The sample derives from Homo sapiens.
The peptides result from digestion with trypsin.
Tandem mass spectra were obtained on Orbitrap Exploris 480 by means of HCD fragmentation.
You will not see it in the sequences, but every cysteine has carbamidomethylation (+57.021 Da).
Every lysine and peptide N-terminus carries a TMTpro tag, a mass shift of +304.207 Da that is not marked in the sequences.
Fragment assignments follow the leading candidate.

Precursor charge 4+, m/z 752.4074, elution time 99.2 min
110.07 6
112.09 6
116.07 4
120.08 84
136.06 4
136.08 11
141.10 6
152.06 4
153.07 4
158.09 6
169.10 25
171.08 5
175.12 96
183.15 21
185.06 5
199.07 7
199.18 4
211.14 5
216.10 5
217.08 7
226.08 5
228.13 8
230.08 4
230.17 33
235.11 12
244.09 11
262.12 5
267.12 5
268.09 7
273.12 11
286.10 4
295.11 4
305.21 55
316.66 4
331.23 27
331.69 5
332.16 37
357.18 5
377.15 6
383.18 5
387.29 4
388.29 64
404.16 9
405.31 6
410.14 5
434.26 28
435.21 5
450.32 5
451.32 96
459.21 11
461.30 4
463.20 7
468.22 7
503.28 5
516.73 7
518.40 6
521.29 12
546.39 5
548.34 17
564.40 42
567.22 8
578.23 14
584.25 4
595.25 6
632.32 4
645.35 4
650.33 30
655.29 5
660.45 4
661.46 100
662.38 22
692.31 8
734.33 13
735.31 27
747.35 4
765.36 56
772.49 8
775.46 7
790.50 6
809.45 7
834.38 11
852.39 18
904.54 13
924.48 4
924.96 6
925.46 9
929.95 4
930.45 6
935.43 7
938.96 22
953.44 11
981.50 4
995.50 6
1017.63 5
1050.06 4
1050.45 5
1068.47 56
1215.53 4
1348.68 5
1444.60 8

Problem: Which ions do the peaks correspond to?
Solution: 451.32 -> y1 +K, 564.40 -> y2 +L, 661.46 -> y3 +P, 331.23 -> y3++, 790.50 -> y4 +E, 904.54 -> y5 +N, 1017.63 -> y6 +L, 434.26 -> b1 +E, 521.29 -> b2 +S, 650.33 -> b3 +E, 765.36 -> b4 +D, 852.39 -> b5 +S, 953.44 -> b6 +T, 1068.47 -> b7 +D, 1215.53 -> b8 +F, 1444.60 -> b10 +ND, 938.96 -> b11++ +K, 995.50 -> b12++ +I, 546.39 -> y2-H2O, 772.49 -> y4-H2O, 503.28 -> b2-H2O, 632.32 -> b3-H2O, 747.35 -> b4-H2O, 834.38 -> b5-H2O, 935.43 -> b6-H2O, 1050.45 -> b7-H2O, 929.95 -> b11-H2O++, 930.45 -> b11-NH3++, 183.15 -> int PL-CO, 199.07 -> int SE-H2O, 211.14 -> int PL, 216.10 -> int NE-CO, 217.08 -> int SE, 226.08 -> int NE-H2O, 228.13 -> int LN, 230.08 -> int ND, 244.09 -> int NE, 262.12 -> int FN, 357.18 -> int LNE, 377.15 -> int DFN, 548.34 -> int DK, 662.38 -> int NDK, 775.46 -> int NDKI, 809.45 -> int FNDK, 120.08 -> immonium F, 305.21 -> whole tag

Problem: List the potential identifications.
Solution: ESEDSTDFNDKILNEPLK [very strong]